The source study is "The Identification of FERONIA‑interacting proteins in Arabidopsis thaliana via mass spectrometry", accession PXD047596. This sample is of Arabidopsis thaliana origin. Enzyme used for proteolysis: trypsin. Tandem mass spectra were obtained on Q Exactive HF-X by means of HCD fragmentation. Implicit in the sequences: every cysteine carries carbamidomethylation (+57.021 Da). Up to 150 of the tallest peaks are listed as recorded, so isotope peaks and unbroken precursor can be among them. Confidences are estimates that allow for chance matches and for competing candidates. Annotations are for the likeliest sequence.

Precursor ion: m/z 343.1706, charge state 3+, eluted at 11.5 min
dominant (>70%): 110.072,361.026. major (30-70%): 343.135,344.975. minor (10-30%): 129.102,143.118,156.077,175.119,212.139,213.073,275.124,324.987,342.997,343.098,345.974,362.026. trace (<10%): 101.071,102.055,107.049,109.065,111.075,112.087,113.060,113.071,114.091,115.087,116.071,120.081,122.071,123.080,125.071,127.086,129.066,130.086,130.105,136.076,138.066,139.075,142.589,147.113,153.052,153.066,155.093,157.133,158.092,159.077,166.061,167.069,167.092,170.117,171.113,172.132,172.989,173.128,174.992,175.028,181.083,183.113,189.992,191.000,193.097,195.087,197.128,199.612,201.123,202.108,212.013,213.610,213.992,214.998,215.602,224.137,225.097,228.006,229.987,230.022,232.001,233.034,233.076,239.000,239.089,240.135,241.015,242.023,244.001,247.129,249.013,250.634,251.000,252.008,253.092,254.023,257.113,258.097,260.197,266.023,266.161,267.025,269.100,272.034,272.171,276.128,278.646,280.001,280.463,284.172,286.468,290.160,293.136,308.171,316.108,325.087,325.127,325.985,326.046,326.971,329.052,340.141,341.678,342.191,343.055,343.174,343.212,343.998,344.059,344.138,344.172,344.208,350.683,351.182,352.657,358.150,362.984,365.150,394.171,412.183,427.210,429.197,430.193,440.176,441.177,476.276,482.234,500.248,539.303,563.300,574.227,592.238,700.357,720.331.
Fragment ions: immonium H at 110.072; immonium H M+1 at 111.075; y1-H2O at 129.102; y1-NH3 at 130.086; y1-H2O M+1 at 130.105; immonium Y at 136.076; y2²⁺ at 142.589; a2 at 143.118; y1 at 147.113; b2 at 171.113; y2-H2O at 266.161; y2 at 284.172; y7³⁺ at 286.468; b3-H2O at 290.160; b3 at 308.171; internal-HGY at 358.150; y7²⁺ at 429.197; y4-H2O at 482.234; y4 at 500.248; y6 at 720.331
Best match: GIHGYTDHK
Probability: 85%
Not ruled out: other 15%
Formula: C45H66N14O14
Monoisotopic mass: 1026.4883 Da
Explained intensity: 24%
Residues whose order the peaks leave open: G1-I2, G4-Y5, T6-D7